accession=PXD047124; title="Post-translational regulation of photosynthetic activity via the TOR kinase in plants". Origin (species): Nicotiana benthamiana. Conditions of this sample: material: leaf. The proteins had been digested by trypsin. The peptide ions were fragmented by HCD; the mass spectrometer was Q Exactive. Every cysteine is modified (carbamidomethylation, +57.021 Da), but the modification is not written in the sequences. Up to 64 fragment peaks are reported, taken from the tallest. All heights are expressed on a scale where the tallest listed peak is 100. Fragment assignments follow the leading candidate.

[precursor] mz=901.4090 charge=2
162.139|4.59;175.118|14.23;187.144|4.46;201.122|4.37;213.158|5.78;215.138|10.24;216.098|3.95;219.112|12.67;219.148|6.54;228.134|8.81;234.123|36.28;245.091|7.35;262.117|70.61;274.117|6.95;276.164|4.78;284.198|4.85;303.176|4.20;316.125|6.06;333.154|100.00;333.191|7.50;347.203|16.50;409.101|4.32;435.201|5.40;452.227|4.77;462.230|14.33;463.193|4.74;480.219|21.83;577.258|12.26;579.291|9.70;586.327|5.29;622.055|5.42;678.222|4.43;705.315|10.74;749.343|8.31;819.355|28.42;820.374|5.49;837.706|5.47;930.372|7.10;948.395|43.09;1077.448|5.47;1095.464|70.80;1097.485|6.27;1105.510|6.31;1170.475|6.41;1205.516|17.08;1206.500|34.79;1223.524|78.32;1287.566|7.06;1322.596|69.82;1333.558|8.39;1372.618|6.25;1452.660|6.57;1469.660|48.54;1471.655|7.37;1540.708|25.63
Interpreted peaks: y1 +R = 175.118; y2 +T = 276.164; y3 +A = 347.203; y4 +D = 462.230; y8 = 948.395; y9 +F = 1095.464; y10 +Q = 1223.524; y11 +V = 1322.596; y12 +F = 1469.660; y13 +A = 1540.708; b2 +NF = 262.117; b3 +A = 333.154; b4 +F = 480.219; b5 +V = 579.291; y9-H2O = 1077.448; y10-H2O = 1205.516; y10-NH3 = 1206.500; b2-NH3 = 245.091; b3-NH3 = 316.125; b4-NH3 = 463.193; a2 = 234.123; a4 = 452.227; internal-FA = 219.112; internal-VQ = 228.134
Proposed sequence: NFAFVQFDNQEDATR, probability 0.99
Modified residues: none | Chemical formula: C79H112N22O27 | Share of listed intensity explained: 77% | Cleavages seen: 10 of 14 | From protein: Serine/arginine-rich splicing factor RS31 isoform X1 (LOC107797842, A0A1S4AHX1) | Order not fixed by the main ion series: N1-F2, D8-E11